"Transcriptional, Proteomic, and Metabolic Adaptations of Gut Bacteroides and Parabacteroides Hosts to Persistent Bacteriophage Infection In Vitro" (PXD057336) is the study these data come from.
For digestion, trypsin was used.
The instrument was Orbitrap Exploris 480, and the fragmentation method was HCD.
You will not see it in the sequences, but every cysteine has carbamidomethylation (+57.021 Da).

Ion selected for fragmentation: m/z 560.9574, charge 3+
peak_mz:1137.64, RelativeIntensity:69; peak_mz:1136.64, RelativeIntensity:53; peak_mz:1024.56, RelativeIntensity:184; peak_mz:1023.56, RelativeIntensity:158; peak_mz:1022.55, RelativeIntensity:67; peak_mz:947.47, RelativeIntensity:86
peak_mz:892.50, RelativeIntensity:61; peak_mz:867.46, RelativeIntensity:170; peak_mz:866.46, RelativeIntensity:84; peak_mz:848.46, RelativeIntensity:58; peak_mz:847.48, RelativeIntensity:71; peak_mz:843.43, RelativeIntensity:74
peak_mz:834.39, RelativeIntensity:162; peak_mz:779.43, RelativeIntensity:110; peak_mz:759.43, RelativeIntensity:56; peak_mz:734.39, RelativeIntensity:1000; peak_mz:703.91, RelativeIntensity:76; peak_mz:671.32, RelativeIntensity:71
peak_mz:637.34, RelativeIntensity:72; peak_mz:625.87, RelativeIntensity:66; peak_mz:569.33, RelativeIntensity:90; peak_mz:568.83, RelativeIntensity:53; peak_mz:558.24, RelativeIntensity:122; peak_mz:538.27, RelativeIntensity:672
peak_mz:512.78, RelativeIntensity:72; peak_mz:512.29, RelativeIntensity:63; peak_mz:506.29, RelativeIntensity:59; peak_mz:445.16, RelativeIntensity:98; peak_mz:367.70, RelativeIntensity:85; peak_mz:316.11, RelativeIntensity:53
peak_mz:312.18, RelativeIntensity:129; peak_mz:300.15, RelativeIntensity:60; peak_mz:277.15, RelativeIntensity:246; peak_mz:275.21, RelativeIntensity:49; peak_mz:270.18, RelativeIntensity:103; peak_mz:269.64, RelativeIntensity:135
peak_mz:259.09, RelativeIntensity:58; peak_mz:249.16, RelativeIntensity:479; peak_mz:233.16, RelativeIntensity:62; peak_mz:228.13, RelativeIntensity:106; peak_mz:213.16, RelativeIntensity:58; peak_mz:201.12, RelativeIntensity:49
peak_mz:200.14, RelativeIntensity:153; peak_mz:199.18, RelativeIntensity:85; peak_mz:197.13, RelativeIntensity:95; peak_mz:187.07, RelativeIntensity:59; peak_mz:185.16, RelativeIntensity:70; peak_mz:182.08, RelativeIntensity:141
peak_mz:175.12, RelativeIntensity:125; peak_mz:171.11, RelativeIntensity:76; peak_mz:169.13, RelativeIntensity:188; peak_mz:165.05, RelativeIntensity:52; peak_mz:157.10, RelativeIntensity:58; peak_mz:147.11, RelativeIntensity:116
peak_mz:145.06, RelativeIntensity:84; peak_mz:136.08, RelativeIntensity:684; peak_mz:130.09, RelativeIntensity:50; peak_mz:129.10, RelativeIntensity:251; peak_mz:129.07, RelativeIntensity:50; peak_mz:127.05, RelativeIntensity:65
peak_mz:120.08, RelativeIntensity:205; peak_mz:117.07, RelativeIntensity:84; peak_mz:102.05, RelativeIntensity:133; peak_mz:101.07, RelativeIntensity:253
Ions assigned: y1 at 175.12; y2 at 312.18; y4 at 538.27; y4²⁺ at 269.64; y5 at 637.34; y6 at 734.39; y6²⁺ at 367.70; y7 at 847.48; b2 at 277.15; b7 at 834.39; b8 at 947.47; a2 at 249.16; internal PV-CO at 169.13; internal LG at 171.11; internal GE at 187.07; internal PV at 197.13; internal EE at 259.09; internal LGE at 300.15; internal GEE at 316.11; internal GEEE at 445.16; E immonium at 102.05; Y immonium at 136.08
Shortlist:
1. YLLGEEEIPVPEHR (99%)
Mods: none
Elemental formula: C76H117N19O24
Calculated mass: 1679.8519 Da
Share of listed intensity explained: 55%
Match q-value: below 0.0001